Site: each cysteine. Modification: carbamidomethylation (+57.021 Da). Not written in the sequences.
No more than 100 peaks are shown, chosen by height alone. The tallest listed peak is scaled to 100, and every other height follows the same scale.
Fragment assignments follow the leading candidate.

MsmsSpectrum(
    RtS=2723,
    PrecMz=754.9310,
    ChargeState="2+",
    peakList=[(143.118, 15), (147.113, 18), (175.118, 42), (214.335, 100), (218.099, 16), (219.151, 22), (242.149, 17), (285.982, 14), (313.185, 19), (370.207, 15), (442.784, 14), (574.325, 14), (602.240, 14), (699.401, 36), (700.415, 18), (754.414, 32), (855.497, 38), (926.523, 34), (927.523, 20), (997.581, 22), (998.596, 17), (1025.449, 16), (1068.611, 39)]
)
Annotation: 175.118: y1, 699.401: y7, 855.497: y9, 926.523: y10, 997.581: y11, 1068.611: y12, 370.207: b4, 143.118: a2, 927.523: y10 iso1
Likeliest peptide: VAQAAAAAGVPTAALAR [90%]
Mods: none; Precursor error: +0.2 ppm; Intensity explained: 44%; Bond coverage: 7 of 16; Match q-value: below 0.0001; Protein: Methionine--tRNA ligase (metG, P9WFU5); Species: Mycobacterium tuberculosis; Order not shown by the fragments: V1-A4, G9-V10, P11-A16

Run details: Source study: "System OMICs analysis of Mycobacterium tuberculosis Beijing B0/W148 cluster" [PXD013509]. Sample source (organism): Mycobacterium tuberculosis. Sample conditions: material: cells; medium: Middlebrook 7H9 with OADC; extract: whole-cell lysate, in-gel trypsin digest. The proteins underwent trypsin digestion. Source instrument: Q Exactive.